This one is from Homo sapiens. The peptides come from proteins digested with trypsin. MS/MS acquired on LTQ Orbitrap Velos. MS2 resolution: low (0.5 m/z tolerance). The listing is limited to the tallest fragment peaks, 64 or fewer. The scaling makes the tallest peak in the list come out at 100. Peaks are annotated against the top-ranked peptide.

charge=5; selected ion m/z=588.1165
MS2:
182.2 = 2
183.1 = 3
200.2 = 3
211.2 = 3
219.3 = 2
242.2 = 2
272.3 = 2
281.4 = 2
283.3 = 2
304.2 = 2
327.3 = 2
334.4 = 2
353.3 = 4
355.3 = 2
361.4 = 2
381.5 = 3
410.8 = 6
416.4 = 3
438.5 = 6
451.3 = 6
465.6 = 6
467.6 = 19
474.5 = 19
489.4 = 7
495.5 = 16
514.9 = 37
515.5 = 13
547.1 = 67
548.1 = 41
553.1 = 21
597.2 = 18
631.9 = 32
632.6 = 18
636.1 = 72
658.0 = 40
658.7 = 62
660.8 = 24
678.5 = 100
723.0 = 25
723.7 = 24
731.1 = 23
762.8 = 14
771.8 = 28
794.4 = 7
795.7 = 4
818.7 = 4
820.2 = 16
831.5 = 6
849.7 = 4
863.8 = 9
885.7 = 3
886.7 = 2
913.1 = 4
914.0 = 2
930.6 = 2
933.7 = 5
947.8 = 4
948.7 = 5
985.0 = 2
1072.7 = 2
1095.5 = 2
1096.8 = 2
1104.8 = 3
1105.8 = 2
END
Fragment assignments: 200.2 a(2); 211.2 b(2)-NH3; 438.5 y(7)++; 474.5 b(9)-H2O++; 495.5 y(8)++; 514.9 y(13)+++; 515.5 y(4); 547.1 y(14)+++; 553.1 y(9)++; 723.0 y(12)++; 771.8 y(13)++; 795.7 b(15)++; 820.2 y(14)++; 849.7 b(8)-NH3; 863.8 y(15)++; 913.1 y(16)++; 947.8 b(9)-H2O; 948.7 b(9)-NH3; 1104.8 y(9); 1105.8 y(9) 13C
Top hit: QVAVRPQSVFVSPPPKDN[Deamidated]NLSC[Carbamidomethyl]ALRR
P(correct): 0.55
Runners-up: QVAVRPQSVFVSPPPKDNN[Deamidated]LSC[Carbamidomethyl]ALRR 0.40
From protein: SH3 and PX domain-containing protein 2A (SH3PXD2A, Q5TCZ1)
Position in protein: 974-999
Neutral mass: 2935.546 Da